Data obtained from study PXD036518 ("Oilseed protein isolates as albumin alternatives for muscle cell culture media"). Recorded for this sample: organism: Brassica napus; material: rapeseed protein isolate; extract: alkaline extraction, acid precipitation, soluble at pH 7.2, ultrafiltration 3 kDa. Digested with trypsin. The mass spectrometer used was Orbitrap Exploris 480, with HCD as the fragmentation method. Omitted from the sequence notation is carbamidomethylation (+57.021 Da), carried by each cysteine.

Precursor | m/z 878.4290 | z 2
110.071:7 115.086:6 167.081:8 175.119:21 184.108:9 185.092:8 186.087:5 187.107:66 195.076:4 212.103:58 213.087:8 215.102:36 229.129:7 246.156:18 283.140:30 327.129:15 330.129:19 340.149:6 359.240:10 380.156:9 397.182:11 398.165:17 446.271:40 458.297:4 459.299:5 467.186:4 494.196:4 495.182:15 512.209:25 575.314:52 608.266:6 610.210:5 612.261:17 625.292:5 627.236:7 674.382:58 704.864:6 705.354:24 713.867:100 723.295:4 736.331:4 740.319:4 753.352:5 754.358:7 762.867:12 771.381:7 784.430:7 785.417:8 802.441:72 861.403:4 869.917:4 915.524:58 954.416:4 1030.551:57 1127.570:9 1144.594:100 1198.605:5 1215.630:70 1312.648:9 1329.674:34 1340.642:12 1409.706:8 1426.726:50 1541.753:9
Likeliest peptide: DVDPNANDLQVESLAR
Posterior probability: 99%
Other candidates: none close
Monoisotopic mass: 1754.8435 Da
Precursor error: -0.0 ppm
Neutral mass: 1754.843 Da
Residues whose order the peaks leave open: D1-V2
Matched peaks: 713.867 y13^2, 1144.594 y10, 802.441 y7, 1215.630 y11, 187.107 a2, 915.524 y8, 212.103 internal-PN, 674.382 y6, 1030.551 y9, 575.314 y5, 1426.726 y13, 446.271 y4, 215.102 b2, 1329.674 y12, 283.140 internal-PNA, 512.209 internal-PNAND, 705.354 y13-NH3^2, 175.119 y1, 330.129 b3, 246.156 y2, 398.165 internal-DPNA, 612.261 b6, 327.129 internal-DPN, 762.867 y14-NH3^2, 397.182 internal-PNAN, 359.240 y3, 1541.753 y14, 1127.570 y10-NH3, 184.108 internal-PN-CO, 1312.648 y12-NH3, 785.417 y7-NH3, 1409.706 y13-NH3, 185.092 internal-DP-CO, 213.087 internal-DP, 229.129 y2-NH3, 771.381 y14^2, 784.430 y7-H2O, 704.864 y13-H2O^2, 186.087 internal-NA, 625.292 internal-PNANDL, 1198.605 y11-NH3, 869.917 parent-NH3^2, 954.416 b9